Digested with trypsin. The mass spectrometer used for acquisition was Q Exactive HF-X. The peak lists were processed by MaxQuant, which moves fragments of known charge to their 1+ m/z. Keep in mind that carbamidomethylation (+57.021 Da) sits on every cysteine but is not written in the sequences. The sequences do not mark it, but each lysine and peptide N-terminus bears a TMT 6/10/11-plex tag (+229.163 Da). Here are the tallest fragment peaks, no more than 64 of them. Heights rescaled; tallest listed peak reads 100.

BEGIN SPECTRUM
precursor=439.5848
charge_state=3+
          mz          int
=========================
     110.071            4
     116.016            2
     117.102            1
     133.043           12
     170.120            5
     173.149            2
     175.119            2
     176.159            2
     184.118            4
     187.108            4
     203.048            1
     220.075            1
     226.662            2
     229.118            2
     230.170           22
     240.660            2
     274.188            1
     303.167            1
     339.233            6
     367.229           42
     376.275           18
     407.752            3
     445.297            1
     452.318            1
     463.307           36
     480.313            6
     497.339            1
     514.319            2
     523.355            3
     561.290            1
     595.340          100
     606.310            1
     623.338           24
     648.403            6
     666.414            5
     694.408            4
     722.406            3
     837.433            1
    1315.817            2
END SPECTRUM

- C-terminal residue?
  Lysine, symbol K.

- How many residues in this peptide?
  7 residues long.

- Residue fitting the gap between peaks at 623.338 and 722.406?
  The difference is 99.068, which corresponds to valine (V), residue mass 99.068.

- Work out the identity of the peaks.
  Imm-H 110.07; Imm-C(cam) 133.04; b1²⁺ 184.12; int(ID) 229.12; intact tag 230.17; b2²⁺ 240.66; y3-H2O²⁺ 303.17; a1 339.23; b1 367.23; y1 376.28; y2-H2O 445.30; a2 452.32; y2 463.31; b2 480.31; b3 595.34; y3-NH3 606.31; y3 623.34; a4 666.41; b4 694.41; y4 722.41; y5 837.43

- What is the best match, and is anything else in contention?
  HIDVCSK
Confidence: very strong, 99%
Next best: none close

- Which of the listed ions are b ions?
  b1, b2, b3 and b4.

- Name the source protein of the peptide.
  Solute carrier family 12 member 6 (SLC12A6, Q9UHW9), residues 386 to 392.

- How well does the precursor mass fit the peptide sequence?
  The m/z should be 439.5847 in theory, so the error is +0.1 ppm.